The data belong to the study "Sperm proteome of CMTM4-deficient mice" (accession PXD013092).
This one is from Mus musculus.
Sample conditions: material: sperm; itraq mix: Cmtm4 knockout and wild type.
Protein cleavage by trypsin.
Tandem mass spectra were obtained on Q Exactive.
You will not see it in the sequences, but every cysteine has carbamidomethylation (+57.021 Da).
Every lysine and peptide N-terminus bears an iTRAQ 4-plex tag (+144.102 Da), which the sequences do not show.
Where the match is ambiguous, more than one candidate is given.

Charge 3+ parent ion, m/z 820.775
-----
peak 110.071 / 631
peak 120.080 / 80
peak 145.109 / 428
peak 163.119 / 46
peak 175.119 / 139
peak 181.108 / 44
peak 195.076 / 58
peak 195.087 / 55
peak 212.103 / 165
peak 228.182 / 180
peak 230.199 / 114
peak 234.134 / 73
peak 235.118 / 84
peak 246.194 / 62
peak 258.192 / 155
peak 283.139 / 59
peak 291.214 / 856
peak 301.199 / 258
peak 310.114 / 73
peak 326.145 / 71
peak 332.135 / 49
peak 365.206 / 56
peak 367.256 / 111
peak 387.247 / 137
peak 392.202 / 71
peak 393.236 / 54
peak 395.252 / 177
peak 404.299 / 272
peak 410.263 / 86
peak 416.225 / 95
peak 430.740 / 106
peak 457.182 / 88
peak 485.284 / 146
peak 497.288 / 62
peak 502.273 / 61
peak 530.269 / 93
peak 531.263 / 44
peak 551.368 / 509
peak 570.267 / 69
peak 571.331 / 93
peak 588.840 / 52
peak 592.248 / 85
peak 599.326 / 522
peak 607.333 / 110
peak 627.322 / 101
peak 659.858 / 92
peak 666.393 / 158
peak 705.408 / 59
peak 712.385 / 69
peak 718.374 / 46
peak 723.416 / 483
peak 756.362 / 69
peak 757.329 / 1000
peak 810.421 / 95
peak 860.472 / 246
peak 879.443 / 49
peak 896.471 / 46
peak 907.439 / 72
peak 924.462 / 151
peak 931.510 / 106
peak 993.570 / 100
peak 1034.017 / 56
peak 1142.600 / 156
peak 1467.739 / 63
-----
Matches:
* LHPDKNPNNPNAHGDFLK	very high, 99%
PTMs: only the fixed ones
Chemical formula: C101[13C]9H170N31[15N]3O30
Monoisotopic mass: 2459.3035 Da
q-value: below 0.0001
Protein's organism: Mus musculus
Observed mass: 2459.303 Da
Order taken from the database: P3-D4, K5-N6, P7-N9, P10-N11
Peak labels: {"y1": 291.21, "immonium H": 110.07, "internal-PDKN": 599.33, "y3": 551.37, "y5": 723.42, "cleaved tag": 145.11, "y2": 404.30, "y6": 860.47, "b2": 395.25, "internal-NP": 212.10, "y4": 666.39, "y9": 1142.60, "b1": 258.19, "internal-PDK": 485.28, "internal-KN": 387.25, "a1": 230.20, "a2": 367.26, "b4": 607.33, "y6^2": 430.74, "y7": 931.51, "b6": 993.57, "internal-PDKNPN": 810.42, "b9^2": 659.86, "internal-HGDF": 457.18, "internal-PNAHGD": 592.25, "internal-HP": 235.12, "immonium F": 120.08, "internal-HGD": 310.11, "internal-NPN": 326.15, "y12": 1467.74, "b6^2": 497.29, "internal-DKN": 502.27, "y5-18": 705.41, "internal-PNA": 283.14, "internal-HG": 195.09}